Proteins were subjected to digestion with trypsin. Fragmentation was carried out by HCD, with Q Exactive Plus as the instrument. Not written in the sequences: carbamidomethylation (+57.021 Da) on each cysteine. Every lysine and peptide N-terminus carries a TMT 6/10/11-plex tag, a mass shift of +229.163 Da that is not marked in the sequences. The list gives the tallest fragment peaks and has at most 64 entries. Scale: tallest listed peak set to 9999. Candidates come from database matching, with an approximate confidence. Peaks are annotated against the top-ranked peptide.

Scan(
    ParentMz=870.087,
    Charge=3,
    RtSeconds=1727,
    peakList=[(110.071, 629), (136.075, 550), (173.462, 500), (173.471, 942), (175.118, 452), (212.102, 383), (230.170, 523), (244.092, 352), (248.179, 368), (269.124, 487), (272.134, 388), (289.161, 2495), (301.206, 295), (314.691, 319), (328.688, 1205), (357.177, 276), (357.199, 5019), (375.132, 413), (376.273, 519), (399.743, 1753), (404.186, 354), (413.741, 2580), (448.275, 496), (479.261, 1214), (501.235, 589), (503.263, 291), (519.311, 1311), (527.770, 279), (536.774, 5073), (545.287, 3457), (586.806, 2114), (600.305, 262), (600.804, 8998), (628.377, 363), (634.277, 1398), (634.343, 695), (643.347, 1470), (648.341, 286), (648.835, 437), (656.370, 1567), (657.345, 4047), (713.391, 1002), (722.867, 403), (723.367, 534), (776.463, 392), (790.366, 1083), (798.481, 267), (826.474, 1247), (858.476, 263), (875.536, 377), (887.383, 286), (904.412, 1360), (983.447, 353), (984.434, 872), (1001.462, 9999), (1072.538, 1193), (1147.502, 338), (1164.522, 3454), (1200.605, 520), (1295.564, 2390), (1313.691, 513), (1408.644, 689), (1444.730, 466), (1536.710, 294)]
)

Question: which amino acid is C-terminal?
R = arginine.

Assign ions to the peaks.
y1 at 175.118; y2 at 289.161; y3 at 404.186; y5 at 634.277; y7 at 790.366; y8 at 904.412; y9 at 1001.462; y9^2+ at 501.235; y10 at 1164.522; y11 at 1295.564; y12 at 1408.644; y13 at 1536.710; b1 at 301.206; b2 at 448.275; b3 at 519.311; b4 at 656.370; b4^2+ at 328.688; b5 at 713.391; b5^2+ at 357.199; b6 at 826.474; b6^2+ at 413.741; b7^2+ at 479.261; b8 at 1072.538; b8^2+ at 536.774; b9 at 1200.605; b9^2+ at 600.804; b10 at 1313.691; b10^2+ at 657.345; b11 at 1444.730; b11^2+ at 722.867; y2-NH3 at 272.134; y8-NH3 at 887.383; y9-H2O at 983.447; y9-NH3 at 984.434; y10-NH3 at 1147.502; b8-H2O^2+ at 527.770; b10-H2O^2+ at 648.341; b10-NH3^2+ at 648.835; a4 at 628.377; a6 at 798.481; internal-PN at 212.102; internal-DQ at 244.092; internal-PNG at 269.124; internal-DQL at 357.177; internal-MDQ at 375.132; imm. H at 110.071; imm. Y at 136.075; tag ion at 230.170; b11^2+ 13C at 723.367

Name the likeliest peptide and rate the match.
* AFAHGIMDQLMYPNGVTEDNR (0.99)

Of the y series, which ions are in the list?
y1, y2, y3, y5, y7, y8, y9, y10, y11, y12 and y13.

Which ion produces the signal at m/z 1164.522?
m/z 1164.522 is due to y10, that is, the last 10 residues (YPNGVTEDNR), charge 1+.